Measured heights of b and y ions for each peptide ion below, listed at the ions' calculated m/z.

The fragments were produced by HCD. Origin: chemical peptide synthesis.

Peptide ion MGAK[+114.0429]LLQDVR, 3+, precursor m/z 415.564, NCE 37
```
1) [175.119:27.0] <y1>
2) [189.069:9.0] <b2>
3) [260.106:3.0] <b3>
4) [274.187:100.0] <y2>
5) [389.214:15.0] <y3>
6) [502.244:4.0] <b4>
7) [517.273:28.0] <y4>
8) [615.328:5.0] <b5>
9) [630.357:22.0] <y5>
10) [743.441:19.0] <y6>
```

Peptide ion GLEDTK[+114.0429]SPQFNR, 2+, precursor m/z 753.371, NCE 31
```
1) [171.113:16.0] <b2>
2) [175.119:8.0] <y1>
3) [289.162:11.0] <y2>
4) [300.155:4.0] <b3>
5) [415.182:7.0] <b4>
6) [436.230:18.0] <y3>
7) [495.759:5.0] <y7++>
8) [516.230:11.0] <b5>
9) [546.283:14.0] <y8++>
10) [564.289:9.0] <y4>
11) [603.797:6.0] <y9++>
12) [661.342:94.0] <y5>
13) [668.318:11.0] <y10++>
14) [724.860:8.0] <y11++>
15) [748.374:100.0] <y6>
16) [758.368:9.0] <b6>
17) [845.400:13.0] <b7>
18) [990.512:37.0] <y7>
19) [1091.559:21.0] <y8>
20) [1206.586:21.0] <y9>
21) [1335.629:8.0] <y10>
```

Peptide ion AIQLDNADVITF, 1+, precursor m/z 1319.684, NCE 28
```
1) [185.128:5.0] <b2>
2) [267.134:3.0] <y2>
3) [313.187:50.0] <b3>
4) [426.271:19.0] <b4>
5) [541.298:23.0] <b5>
6) [655.341:22.0] <b6>
7) [726.378:67.0] <b7>
8) [779.393:3.0] <y7>
9) [841.405:68.0] <b8>
10) [940.473:100.0] <b9>
11) [1007.504:3.0] <y9>
12) [1053.557:39.0] <b10>
13) [1135.563:3.0] <y10>
14) [1154.605:13.0] <b11>
```

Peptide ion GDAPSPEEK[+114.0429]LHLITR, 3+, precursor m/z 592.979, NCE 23
```
1) [173.056:5.0] <b2>
2) [244.093:13.3] <b3>
3) [341.146:3.3] <b4>
4) [389.251:1.7] <y3>
5) [428.178:3.3] <b5>
6) [497.811:1.7] <y7++>
7) [502.335:3.3] <y4>
8) [562.333:1.7] <y8++>
9) [639.394:1.7] <y5>
10) [675.380:63.3] <y10++>
11) [718.896:33.3] <y11++>
12) [751.386:8.3] <b13++>
13) [767.423:100.0] <y12++>
14) [802.941:6.7] <y13++>
```

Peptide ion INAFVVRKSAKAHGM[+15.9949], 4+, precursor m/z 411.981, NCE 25
```
1) [166.053:7.0] <y1>
2) [223.075:6.0] <y2>
3) [228.134:11.0] <b2>
4) [299.171:1.0] <b3>
5) [359.171:3.0] <y7++>
6) [360.134:3.0] <y3>
7) [400.561:8.0] <y11+++>
8) [431.171:3.0] <y4>
9) [449.584:26.0] <y12+++>
10) [473.263:86.0] <y13+++>
11) [501.269:4.0] <y9++>
12) [511.277:100.0] <y14+++>
13) [550.803:22.0] <y10++>
14) [559.266:1.0] <y5>
15) [600.338:54.0] <y11++>
16) [630.303:2.0] <y6>
17) [673.872:65.0] <y12++>
18) [709.390:10.0] <y13++>
19) [717.335:2.0] <y7>
```

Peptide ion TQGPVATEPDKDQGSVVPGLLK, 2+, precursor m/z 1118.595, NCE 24
```
1) [147.113:1.0] <y1>
2) [230.114:2.0] <b2>
3) [260.197:3.0] <y2>
4) [287.135:2.0] <b3>
5) [430.302:1.0] <y4>
6) [483.256:3.0] <b5>
7) [527.355:100.0] <y5>
8) [554.293:6.0] <b6>
9) [626.424:13.0] <y6>
10) [655.341:3.0] <b7>
11) [784.384:12.0] <b8>
12) [805.886:3.0] <b16++>
13) [812.524:1.0] <y8>
14) [855.421:5.0] <b17++>
15) [869.545:2.0] <y9>
16) [877.470:3.0] <y17++>
17) [932.458:1.0] <b19++>
18) [975.531:8.0] <y19++>
19) [989.000:12.0] <b20++>
20) [996.463:5.0] <b10>
21) [997.604:9.0] <y10>
22) [1004.042:31.0] <y20++>
23) [1045.542:9.0] <b21++>
24) [1112.631:2.0] <y11>
25) [1124.558:2.0] <b11>
26) [1239.585:9.0] <b12>
27) [1240.726:5.0] <y12>
28) [1355.753:1.0] <y13>
29) [1367.644:3.0] <b13>
30) [1424.665:1.0] <b14>
31) [1452.806:22.0] <y14>
32) [1511.697:1.0] <b15>
33) [1581.848:6.0] <y15>
34) [1610.766:6.0] <b16>
35) [1682.896:7.0] <y16>
36) [1709.834:44.0] <b17>
37) [1753.933:4.0] <y17>
38) [1863.908:1.0] <b19>
```